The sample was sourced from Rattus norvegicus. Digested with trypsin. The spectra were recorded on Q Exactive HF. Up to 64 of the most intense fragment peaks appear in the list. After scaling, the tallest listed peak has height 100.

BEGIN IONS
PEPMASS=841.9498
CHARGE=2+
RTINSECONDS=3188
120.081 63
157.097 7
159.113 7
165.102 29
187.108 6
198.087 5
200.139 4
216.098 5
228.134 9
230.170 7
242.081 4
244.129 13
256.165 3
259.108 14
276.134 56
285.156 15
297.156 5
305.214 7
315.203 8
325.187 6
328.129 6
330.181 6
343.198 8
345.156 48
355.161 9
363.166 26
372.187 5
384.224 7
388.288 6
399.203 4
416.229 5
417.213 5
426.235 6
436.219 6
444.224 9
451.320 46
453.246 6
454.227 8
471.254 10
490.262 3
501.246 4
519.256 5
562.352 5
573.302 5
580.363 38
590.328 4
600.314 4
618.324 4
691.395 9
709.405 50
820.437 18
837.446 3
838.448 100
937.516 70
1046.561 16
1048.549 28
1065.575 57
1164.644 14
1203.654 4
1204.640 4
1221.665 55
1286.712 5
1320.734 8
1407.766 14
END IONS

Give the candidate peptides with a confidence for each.
* FQSVGVQVEEEK[TMTpro] - 0.99

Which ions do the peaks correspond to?
immonium F 120.081; internal VG 157.097; internal SV-CO 159.113; internal SV 187.108; internal QS-H2O 198.087; internal VQ-CO 200.139; internal QS 216.098; internal VQ 228.134; internal SVG 244.129; internal VGV 256.165; b(2)-NH3 259.108; b(2) 276.134; internal GVQ 285.156; whole tag 305.214; internal SVGV 343.198; b(3)-H2O 345.156; b(3) 363.166; internal QSVG 372.187; internal VGVQ 384.224; b(4)-H2O 444.224; y(1) 451.320; b(5)-H2O 501.246; b(5) 519.256; y(2)-H2O 562.352; y(2) 580.363; a(6) 590.328; b(6)-H2O 600.314; b(6) 618.324; y(3)-H2O 691.395; y(3) 709.405; y(4)-H2O 820.437; y(4) 838.448; y(5) 937.516; y(6)-NH3 1048.549; y(6) 1065.575; y(7) 1164.644; y(8)-H2O 1203.654; y(8)-NH3 1204.640; y(8) 1221.665; y(9) 1320.734; y(10) 1407.766

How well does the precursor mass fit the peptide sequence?
Theory gives m/z 841.9497; the error is then +0.2 ppm.

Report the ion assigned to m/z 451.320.
The ion y(1) accounts for m/z 451.320: the last residue (K), charge 1+.